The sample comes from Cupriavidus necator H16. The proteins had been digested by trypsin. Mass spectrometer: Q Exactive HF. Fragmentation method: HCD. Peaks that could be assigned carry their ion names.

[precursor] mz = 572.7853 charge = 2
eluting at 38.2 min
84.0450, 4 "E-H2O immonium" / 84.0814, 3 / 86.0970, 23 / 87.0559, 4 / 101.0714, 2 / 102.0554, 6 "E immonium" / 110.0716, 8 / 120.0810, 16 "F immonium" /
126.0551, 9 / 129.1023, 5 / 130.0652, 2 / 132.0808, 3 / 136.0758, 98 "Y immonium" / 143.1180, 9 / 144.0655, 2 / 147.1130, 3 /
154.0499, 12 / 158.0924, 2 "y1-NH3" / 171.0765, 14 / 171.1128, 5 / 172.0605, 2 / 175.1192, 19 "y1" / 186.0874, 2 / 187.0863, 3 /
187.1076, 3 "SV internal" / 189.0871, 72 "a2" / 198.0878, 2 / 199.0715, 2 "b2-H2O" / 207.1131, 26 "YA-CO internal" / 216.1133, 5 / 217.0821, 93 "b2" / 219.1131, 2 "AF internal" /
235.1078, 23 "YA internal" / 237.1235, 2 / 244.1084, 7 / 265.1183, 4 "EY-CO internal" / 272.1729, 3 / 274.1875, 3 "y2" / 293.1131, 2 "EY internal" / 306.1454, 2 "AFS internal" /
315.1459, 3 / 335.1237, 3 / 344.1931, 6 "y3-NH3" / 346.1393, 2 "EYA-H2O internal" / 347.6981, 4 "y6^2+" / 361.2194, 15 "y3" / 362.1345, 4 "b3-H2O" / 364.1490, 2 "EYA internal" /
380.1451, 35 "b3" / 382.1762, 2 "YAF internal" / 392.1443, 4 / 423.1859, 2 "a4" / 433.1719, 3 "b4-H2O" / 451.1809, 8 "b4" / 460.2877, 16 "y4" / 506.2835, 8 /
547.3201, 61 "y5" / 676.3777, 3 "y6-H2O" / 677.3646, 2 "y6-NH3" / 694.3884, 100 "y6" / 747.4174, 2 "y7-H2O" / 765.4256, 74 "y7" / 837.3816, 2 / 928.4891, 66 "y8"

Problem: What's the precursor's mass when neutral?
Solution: Neutral mass = 2 × (m/z − 1.00728) = 1143.556 Da.

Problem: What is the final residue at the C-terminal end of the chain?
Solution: Arginine (R).

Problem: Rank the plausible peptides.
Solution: {"SEYAFSVSVR": "confident"}

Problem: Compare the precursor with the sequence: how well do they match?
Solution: By calculation the m/z is 572.7853, which means an error of 0.0 ppm.

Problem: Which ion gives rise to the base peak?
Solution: The ion y6 accounts for m/z 694.3884: the last 6 residues (FSVSVR), charge 1+.